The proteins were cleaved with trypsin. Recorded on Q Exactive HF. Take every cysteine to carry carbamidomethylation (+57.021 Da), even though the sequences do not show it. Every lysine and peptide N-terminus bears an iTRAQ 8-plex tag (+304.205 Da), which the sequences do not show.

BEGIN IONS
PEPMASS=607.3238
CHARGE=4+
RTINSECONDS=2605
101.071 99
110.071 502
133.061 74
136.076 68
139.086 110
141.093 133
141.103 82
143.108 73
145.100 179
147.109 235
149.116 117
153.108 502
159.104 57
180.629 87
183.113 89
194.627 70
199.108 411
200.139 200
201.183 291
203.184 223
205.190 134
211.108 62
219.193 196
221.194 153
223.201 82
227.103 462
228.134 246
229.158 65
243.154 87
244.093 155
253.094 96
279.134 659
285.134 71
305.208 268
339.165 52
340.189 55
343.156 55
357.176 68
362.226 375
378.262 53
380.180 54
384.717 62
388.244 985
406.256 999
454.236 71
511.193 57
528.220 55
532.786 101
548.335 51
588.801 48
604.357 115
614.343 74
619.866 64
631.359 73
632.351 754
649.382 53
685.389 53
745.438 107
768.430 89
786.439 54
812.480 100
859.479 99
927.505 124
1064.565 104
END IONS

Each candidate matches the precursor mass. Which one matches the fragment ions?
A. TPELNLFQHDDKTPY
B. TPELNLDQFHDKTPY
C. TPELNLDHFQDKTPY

Best fit: B
Count of matched b and y ions: 8 for A, 10 for B and 8 for C.

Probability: 99%
Fragment annotation: 406.26 -> b1 | 632.35 -> b3 | 279.13 -> y2 | 110.07 -> immonium H | 927.51 -> y5 | 604.36 -> a3 | 745.44 -> b4 | 1064.57 -> y6 | 532.79 -> y6²⁺ | 812.48 -> y4 | 101.07 -> immonium Q | 859.48 -> b5 | 614.34 -> b3-H2O | 357.18 -> int. ELN | 136.08 -> immonium Y | 528.22 -> int. DQFH | 786.44 -> int. HDKT | 380.18 -> y3 | 649.38 -> int. DKT | 685.39 -> int. HDK | 378.26 -> a1 | 339.17 -> int. ELN-H2O